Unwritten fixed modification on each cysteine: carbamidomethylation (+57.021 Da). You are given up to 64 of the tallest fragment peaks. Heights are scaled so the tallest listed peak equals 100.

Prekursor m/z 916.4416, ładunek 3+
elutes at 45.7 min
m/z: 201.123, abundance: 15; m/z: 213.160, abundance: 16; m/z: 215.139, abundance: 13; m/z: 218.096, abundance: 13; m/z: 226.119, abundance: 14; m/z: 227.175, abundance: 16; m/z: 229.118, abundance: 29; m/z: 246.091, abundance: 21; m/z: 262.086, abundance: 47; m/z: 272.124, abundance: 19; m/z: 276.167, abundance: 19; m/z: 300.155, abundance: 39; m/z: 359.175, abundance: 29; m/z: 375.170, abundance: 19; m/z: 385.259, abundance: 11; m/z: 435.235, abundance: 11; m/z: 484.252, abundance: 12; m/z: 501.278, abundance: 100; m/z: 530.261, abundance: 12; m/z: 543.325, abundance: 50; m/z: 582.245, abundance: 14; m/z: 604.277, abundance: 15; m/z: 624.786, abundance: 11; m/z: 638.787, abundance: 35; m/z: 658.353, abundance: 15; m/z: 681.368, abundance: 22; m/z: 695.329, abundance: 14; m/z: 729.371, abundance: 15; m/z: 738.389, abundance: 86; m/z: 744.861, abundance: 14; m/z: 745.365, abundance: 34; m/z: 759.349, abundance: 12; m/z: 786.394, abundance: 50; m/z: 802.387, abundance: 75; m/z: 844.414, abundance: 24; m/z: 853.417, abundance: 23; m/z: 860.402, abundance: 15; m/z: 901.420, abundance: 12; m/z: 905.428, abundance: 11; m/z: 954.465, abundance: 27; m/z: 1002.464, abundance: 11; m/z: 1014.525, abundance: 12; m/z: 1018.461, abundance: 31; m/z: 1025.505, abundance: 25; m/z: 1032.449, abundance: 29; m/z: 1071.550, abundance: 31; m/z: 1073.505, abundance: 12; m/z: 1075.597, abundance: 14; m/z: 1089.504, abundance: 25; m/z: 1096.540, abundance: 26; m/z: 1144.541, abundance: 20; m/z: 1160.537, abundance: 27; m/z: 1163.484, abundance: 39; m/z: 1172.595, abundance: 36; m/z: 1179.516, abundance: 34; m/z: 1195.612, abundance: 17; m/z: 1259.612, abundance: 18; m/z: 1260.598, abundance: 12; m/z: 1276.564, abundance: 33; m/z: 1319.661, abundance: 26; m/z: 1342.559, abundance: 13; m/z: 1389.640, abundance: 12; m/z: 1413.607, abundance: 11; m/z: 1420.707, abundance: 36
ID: NM[+15.9949]ITGAAQMDGGILVVAATDGPM[+15.9949]PQTR 95%
Mods: oxidation on M2 and oxidation on M23
Molecular formula: C113H191N33O40S3
Error: -2.1 ppm
Matched intensity: 46%
Bonds covered: 14 of 26
Protein: Elongation factor Tu (tuf, B6ENS0)
Protein positions: 91-117
Taxon: Aliivibrio salmonicida
Stretches of unproven order: N1-M2, T4-A6, A7-G12, T19-D20, P22-M23, P24-Q25, T26-R27
Peak identities: 276.167 [y2+] | 501.278 [y4+] | 745.365 [y6+] | 802.387 [y7+] | 1018.461 [y9+] | 1089.504 [y10+] | 1160.537 [y11+] | 1259.612 [y12+] | 262.086 [b2+] | 375.170 [b3+] | 604.277 [b6+] | 1163.484 [b12+] | 1276.564 [b13+] | 1389.640 [b14+] | 484.252 [y4-NH3+] | 681.368 [y6-CH4SO+] | 738.389 [y7-CH4SO+] | 853.417 [y8-CH4SO+] | 954.465 [y9-CH4SO+] | 1025.505 [y10-CH4SO+] | 1096.540 [y11-CH4SO+] | 1195.612 [y12-CH4SO+]

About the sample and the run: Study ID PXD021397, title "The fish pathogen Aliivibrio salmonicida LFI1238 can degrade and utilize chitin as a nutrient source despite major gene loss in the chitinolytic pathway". Species sampled: Aliivibrio salmonicida LFI1238. Sample details: strain: LFI1238; medium: minimal medium with 1% beta-chitin as sole carbon source; time: mid-exponential phase. Protein digestion was performed with trypsin. For these measurements the instrument was Q Exactive and fragmentation was done by HCD.